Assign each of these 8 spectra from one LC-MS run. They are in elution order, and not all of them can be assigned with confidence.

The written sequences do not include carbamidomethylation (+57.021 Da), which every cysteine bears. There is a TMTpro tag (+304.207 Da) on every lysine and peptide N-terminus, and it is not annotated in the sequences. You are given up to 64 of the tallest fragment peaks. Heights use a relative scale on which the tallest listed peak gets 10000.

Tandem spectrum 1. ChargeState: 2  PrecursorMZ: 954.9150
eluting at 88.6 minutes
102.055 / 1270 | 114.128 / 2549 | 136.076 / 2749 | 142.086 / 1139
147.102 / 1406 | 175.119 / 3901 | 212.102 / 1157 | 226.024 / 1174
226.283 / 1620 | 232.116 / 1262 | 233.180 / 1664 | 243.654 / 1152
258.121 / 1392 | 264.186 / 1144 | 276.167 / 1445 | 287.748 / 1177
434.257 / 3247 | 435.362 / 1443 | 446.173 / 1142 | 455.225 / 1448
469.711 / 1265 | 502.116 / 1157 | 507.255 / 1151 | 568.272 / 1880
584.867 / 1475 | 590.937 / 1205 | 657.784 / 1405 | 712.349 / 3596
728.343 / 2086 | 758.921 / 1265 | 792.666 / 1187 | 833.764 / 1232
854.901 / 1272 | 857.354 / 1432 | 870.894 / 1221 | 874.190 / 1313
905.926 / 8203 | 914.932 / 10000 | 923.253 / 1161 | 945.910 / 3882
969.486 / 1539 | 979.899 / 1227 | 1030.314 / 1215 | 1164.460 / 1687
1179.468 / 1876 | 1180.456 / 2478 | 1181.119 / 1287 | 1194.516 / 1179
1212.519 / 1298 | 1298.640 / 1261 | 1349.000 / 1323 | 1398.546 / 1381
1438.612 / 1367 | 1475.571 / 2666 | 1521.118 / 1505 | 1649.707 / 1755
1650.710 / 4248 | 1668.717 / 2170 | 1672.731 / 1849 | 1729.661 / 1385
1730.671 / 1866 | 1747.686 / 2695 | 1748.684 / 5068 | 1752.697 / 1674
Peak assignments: 175.119 is y1 | 1475.571 is y10 | 434.257 is b1 | 712.349 is b3 | 1212.519 is b6 | 1179.468 is y8-H2O | 1180.456 is y8-NH3 | 1194.516 is b6-H2O | 905.926 is prec-H3PO4 2+ | 945.910 is prec-H2O 2+ | 102.055 is E immonium | 136.076 is Y immonium
Peptide matches:
1. EDYTRY[+79.9663]NQLS[+79.9663]R | 0.95
Modifications: phosphorylation on Y6 and phosphorylation on S10

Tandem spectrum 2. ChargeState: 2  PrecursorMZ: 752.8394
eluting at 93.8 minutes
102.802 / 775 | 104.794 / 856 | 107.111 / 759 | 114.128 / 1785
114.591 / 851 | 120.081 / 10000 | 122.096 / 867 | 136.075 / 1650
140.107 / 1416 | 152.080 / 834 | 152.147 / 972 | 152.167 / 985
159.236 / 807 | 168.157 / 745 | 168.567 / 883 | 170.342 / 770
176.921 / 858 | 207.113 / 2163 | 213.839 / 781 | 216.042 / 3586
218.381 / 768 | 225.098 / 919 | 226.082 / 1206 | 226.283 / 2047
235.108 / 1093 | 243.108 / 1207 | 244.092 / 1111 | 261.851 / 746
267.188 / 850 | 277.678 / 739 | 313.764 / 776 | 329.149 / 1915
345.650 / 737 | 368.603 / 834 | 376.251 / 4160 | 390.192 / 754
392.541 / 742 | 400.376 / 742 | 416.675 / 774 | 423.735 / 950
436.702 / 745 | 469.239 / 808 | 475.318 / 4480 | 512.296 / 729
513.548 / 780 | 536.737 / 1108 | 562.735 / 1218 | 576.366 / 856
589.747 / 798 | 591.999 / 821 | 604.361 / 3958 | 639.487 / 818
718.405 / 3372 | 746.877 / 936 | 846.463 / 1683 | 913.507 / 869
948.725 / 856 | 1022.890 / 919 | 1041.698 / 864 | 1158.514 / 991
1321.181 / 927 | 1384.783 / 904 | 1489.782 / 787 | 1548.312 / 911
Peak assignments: 329.149 is y2 | 376.251 is b1 | 475.318 is b2 | 604.361 is b3 | 718.405 is b4 | 846.463 is b5 | 1158.514 is b7-H2O | 576.366 is a3 | 120.081 is F immonium | 136.075 is Y immonium | 216.042 is Y(ph) immonium
Peptide matches:
1. AVENQY[+79.9663]SFY | 0.40
2. AVENQYSFY[+79.9663] | 0.30
3. AVENQYS[+79.9663]FY | 0.25

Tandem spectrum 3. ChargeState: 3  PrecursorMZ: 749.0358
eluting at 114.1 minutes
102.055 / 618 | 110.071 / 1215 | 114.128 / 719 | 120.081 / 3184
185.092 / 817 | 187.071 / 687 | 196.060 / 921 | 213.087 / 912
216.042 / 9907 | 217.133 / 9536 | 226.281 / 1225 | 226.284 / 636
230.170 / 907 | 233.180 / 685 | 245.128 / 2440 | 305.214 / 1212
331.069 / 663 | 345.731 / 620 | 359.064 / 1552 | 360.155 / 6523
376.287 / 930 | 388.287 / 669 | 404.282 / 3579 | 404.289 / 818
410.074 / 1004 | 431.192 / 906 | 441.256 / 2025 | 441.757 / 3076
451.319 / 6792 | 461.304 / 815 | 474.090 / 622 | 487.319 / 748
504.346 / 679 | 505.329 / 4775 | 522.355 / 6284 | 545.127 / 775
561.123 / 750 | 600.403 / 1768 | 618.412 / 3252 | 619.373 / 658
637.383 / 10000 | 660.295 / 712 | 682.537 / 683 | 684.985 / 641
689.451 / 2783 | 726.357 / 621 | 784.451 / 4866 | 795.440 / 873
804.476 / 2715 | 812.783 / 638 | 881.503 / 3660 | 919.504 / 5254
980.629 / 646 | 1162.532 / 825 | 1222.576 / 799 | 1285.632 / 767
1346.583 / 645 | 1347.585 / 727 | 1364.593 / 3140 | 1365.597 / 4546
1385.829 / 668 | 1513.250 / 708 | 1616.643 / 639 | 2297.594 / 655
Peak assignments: 451.319 is y1 | 522.355 is y2 | 637.383 is y3 | 784.451 is y4 | 881.503 is y5 | 441.256 is y5 2+ | 404.282 is b1 | 505.329 is b2 | 618.412 is b3 | 689.451 is b4 | 804.476 is b5 | 919.504 is b6 | 1162.532 is b7 | 1364.593 is b9 | 504.346 is y2-H2O | 619.373 is y3-H2O | 487.319 is b2-H2O | 600.403 is b3-H2O | 1346.583 is b9-H2O | 376.287 is a1 | 185.092 is DP-CO internal | 187.071 is AD internal | 213.087 is DP internal | 217.133 is PF-CO internal | 245.128 is PF internal | 331.069 is Y[+79.9663]S internal | 359.064 is DY[+79.9663] internal | 360.155 is DPF internal | 431.192 is PFDA internal | 474.090 is DDY[+79.9663] internal | 545.127 is ADDY[+79.9663] internal | 561.123 is DDY[+79.9663]S internal | 120.081 is F immonium | 216.042 is Y(ph) immonium | 305.214 is intact tag | 1347.585 is b9-H2O iso1 | 1365.597 is b9 iso1
Peptide matches:
1. VTIADDY[+79.9663]SDPFDAK | 0.99
Modifications: phosphorylation on Y7

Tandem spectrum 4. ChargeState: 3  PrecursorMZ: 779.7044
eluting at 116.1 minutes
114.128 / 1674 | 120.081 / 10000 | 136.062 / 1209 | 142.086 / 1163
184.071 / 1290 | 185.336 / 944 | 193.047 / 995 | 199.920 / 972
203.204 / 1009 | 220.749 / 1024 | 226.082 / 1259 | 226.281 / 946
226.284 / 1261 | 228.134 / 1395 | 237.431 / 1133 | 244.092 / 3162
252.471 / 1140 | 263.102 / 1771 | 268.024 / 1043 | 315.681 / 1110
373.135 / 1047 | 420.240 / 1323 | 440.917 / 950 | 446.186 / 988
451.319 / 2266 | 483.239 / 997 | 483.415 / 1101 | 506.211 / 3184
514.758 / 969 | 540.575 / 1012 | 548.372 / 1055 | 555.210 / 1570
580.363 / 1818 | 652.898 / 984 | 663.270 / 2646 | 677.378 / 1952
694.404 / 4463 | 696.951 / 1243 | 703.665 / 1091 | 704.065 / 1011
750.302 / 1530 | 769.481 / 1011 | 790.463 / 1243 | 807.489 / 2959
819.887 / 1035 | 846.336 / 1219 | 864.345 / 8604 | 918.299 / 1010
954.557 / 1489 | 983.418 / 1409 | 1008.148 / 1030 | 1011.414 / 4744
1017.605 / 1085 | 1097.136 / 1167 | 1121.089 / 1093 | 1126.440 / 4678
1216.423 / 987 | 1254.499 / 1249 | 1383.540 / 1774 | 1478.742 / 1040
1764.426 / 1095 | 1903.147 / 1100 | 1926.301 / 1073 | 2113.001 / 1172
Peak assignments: 451.319 is y1 | 580.363 is y2 | 694.404 is y3 | 807.489 is y4 | 954.557 is y5 | 420.240 is b1 | 663.270 is b2 | 750.302 is b3 | 864.345 is b4 | 1011.414 is b5 | 1126.440 is b6 | 1254.499 is b7 | 1383.540 is b8 | 677.378 is y3-NH3 | 790.463 is y4-NH3 | 846.336 is b4-H2O | 983.418 is a5 | 228.134 is LN internal | 244.092 is DQ internal | 263.102 is FD internal | 373.135 is DQE internal | 120.081 is F immonium
Peptide matches:
1. DY[+79.9663]SNFDQEFLNEK | 0.99
Modifications: phosphorylation on Y2

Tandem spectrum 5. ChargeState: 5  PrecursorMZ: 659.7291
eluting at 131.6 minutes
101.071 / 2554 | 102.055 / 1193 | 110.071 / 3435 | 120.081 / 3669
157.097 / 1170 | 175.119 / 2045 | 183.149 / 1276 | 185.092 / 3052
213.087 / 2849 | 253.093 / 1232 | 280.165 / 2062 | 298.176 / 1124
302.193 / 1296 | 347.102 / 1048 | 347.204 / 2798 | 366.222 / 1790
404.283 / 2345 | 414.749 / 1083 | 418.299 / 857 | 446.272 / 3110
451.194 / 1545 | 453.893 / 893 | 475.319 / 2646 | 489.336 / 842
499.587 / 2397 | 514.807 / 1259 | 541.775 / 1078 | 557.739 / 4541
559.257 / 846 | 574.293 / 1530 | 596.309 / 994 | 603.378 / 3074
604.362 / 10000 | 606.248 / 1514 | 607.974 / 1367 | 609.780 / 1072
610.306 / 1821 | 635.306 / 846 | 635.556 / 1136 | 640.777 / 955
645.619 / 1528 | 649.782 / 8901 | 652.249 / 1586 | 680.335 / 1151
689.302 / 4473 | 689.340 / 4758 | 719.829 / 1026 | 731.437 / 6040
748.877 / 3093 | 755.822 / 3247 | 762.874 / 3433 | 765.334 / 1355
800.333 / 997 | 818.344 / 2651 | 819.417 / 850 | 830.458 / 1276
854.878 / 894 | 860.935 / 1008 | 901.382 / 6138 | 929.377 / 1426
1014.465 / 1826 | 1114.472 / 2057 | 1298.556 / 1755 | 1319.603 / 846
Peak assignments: 175.119 is y1 | 652.249 is y4 | 765.334 is y5 | 1114.472 is y8 | 557.739 is y8 2+ | 1298.556 is y10 | 649.782 is y10 2+ | 755.822 is y12 2+ | 404.283 is b1 | 475.319 is b2 | 603.378 is b3 | 731.437 is b4 | 640.777 is y10-H2O 2+ | 280.165 is PLS-H2O internal | 298.176 is PLS internal | 347.102 is GCE internal | 101.071 is Q immonium | 102.055 is E immonium | 110.071 is H immonium | 120.081 is F immonium
Peptide matches:
1. VAQQPLSLVGCEVVPDPSPDHLY[+79.9663]SFR | 0.90
Modifications: phosphorylation on Y23

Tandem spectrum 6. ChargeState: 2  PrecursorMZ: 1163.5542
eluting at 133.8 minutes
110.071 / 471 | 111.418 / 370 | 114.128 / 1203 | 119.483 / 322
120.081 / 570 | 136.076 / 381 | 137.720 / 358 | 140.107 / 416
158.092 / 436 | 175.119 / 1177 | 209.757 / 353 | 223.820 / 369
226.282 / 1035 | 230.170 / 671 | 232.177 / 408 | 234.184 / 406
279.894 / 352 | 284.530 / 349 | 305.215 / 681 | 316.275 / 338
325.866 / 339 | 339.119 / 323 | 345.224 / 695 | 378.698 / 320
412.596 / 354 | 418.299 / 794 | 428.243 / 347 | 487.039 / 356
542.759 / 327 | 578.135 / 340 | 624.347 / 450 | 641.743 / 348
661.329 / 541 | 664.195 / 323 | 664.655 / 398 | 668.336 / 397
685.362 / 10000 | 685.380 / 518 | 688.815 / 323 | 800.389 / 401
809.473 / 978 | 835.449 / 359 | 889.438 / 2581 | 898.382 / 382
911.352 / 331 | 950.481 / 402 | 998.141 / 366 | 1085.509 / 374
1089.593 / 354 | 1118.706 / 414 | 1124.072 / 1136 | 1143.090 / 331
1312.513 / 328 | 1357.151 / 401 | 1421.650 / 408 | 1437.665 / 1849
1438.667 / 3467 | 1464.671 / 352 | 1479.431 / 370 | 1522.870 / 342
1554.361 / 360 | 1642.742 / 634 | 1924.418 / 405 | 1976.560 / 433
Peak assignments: 175.119 is y1 | 345.224 is y3 | 685.362 is y6 | 800.389 is y7 | 1437.665 is y12 | 418.299 is b1 | 661.329 is b2 | 889.438 is b4 | 158.092 is y1-NH3 | 668.336 is y6-NH3 | 120.081 is F immonium | 136.076 is Y immonium | 305.215 is intact tag
Peptide matches:
1. IY[+79.9663]IDPFTYEDPNEAVR | 0.90
Modifications: phosphorylation on Y2

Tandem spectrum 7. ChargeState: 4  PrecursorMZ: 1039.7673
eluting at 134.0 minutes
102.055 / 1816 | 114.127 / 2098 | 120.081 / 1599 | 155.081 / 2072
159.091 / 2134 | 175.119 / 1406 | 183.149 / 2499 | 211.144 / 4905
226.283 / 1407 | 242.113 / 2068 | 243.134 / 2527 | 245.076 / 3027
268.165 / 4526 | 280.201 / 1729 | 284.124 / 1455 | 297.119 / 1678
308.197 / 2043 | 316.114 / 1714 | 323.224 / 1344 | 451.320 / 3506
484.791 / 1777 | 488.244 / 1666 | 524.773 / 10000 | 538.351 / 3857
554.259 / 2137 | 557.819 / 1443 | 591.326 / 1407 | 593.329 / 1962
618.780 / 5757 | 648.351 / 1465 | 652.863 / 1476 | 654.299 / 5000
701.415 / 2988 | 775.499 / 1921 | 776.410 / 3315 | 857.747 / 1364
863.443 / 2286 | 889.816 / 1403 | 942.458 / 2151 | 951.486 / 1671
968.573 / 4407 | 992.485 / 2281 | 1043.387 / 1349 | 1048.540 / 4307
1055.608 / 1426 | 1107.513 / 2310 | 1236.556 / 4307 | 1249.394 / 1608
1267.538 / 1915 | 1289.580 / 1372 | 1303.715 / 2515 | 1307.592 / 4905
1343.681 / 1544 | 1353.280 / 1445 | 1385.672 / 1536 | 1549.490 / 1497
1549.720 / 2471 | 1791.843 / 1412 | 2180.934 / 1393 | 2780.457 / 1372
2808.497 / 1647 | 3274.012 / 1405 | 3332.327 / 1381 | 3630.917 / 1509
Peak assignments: 451.320 is y1 | 538.351 is y2 | 701.415 is y3 | 968.573 is y6 | 484.791 is y6 2+ | 1055.608 is y7 | 1385.672 is y9 | 942.458 is y15 2+ | 648.351 is b3 | 776.410 is b4 | 863.443 is b5 | 992.485 is b6 | 1107.513 is b7 | 1236.556 is b8 | 1307.592 is b9 | 1549.720 is b11 | 1791.843 is b13 | 1289.580 is b9-H2O | 242.113 is PGS internal | 268.165 is GPL internal | 284.124 is EGP internal | 316.114 is DEA internal | 102.055 is E immonium
Peptide matches:
1. LDDQSEDEALELEGPLITPGSGSIY[+79.9663]SSPGLYSK | 0.90
Modifications: phosphorylation on Y25

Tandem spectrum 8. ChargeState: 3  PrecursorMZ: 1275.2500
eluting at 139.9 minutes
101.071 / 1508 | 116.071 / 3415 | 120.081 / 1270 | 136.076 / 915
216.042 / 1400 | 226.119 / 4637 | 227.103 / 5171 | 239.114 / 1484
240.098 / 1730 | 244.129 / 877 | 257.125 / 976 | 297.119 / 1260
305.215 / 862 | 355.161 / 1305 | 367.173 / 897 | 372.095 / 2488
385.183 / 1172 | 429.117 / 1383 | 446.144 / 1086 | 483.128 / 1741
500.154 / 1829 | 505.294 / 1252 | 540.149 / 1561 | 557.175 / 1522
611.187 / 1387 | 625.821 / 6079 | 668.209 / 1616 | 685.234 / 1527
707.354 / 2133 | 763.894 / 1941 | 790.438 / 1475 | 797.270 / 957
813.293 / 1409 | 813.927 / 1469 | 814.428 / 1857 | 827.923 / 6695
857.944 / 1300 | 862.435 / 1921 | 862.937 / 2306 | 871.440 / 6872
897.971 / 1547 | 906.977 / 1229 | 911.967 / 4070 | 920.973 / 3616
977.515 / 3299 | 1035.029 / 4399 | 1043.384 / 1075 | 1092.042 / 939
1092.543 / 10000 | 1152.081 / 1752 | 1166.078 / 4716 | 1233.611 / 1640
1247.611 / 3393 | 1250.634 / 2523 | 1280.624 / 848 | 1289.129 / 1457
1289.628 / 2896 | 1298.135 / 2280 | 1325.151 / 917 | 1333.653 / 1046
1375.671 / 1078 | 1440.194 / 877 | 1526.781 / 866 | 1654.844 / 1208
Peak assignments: 116.071 is y1 | 244.129 is y2 | 505.294 is b2 | 790.438 is b4 | 1250.634 is b8 | 625.821 is b8 2+ | 707.354 is b9 2+ | 1526.781 is b10 | 763.894 is b10 2+ | 1654.844 is b11 | 827.923 is b11 2+ | 871.440 is b12 2+ | 920.973 is b13 2+ | 977.515 is b14 2+ | 1035.029 is b15 2+ | 1092.543 is b16 2+ | 1166.078 is b17 2+ | 1247.611 is b18 2+ | 1298.135 is b19 2+ | 1333.653 is b20 2+ | 226.119 is y2-H2O | 227.103 is y2-NH3 | 355.161 is y3-NH3 | 1233.611 is b8-NH3 | 862.435 is b12-H2O 2+ | 911.967 is b13-H2O 2+ | 1289.129 is b19-H2O 2+ | 1289.628 is b19-NH3 2+ | 1375.671 is b21-NH3 2+ | 1440.194 is b22-NH3 2+ | 257.125 is QQ internal | 372.095 is QY[+79.9663] internal | 385.183 is QQQ internal | 429.117 is GQY[+79.9663] internal | 500.154 is QY[+79.9663]Q internal | 557.175 is GQY[+79.9663]Q internal | 101.071 is Q immonium | 120.081 is F immonium | 136.076 is Y immonium | 216.042 is Y(ph) immonium | 305.215 is intact tag | 862.937 is b12-H2O 2+ iso1
Peptide matches:
1. AEERPTFDYLQSVLDDFYTATEGQY[+79.9663]QQQP | 0.98
Modifications: phosphorylation on Y25

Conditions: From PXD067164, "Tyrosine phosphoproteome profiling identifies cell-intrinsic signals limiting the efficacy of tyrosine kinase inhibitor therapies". Sample: Homo sapiens. enzyme=trypsin. Which instrument and fragmentation? Orbitrap Exploris 480 and HCD.